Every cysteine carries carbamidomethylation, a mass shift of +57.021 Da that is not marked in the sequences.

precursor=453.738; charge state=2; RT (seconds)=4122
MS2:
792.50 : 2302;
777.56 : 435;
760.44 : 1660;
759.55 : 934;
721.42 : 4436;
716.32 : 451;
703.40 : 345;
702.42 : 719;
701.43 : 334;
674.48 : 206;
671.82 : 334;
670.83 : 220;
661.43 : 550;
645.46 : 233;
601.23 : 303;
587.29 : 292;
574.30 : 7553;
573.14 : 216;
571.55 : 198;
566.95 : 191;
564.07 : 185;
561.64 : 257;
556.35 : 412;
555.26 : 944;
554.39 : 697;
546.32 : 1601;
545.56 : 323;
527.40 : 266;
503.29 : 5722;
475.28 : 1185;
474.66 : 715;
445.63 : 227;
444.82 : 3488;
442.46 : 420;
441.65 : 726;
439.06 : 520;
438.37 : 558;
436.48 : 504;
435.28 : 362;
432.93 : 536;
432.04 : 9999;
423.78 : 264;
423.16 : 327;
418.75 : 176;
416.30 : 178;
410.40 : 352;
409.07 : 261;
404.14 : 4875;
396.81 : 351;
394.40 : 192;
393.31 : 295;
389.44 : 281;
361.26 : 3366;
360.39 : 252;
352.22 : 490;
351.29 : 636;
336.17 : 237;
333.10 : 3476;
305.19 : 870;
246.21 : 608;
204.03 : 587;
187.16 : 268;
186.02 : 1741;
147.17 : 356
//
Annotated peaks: 147.17 is y(1) | 186.02 is b(2) | 246.21 is y(2) | 305.19 is a(3) | 333.10 is b(3) | 361.26 is y(3) | 404.14 is b(4) | 444.82 is precursor-H2O 2+ | 475.28 is b(5) | 503.29 is y(5) | 546.32 is b(6) | 574.30 is y(6) | 661.43 is b(7) | 721.42 is y(7) | 760.44 is b(8) | 792.50 is y(8)
Putative peptide: [Carbamyl]-AAFAAADVK
Probability: 90%
Chemical formula: C40H63N11O13
Intensity explained: 61%
From protein: Uncharacterized oxidoreductase YoxD (yoxD, P14802)
Location: 57-65

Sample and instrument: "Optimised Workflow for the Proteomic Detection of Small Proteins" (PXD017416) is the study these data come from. Organism: Bacillus subtilis subsp. subtilis str. 168. Experimental condition: strain: 168 trp+; material: cells; extract: Lys-C digest; method: LTQ Orbitrap Elite, CID. The fragmentation method was CID. Fragment tolerance: 0.5 m/z.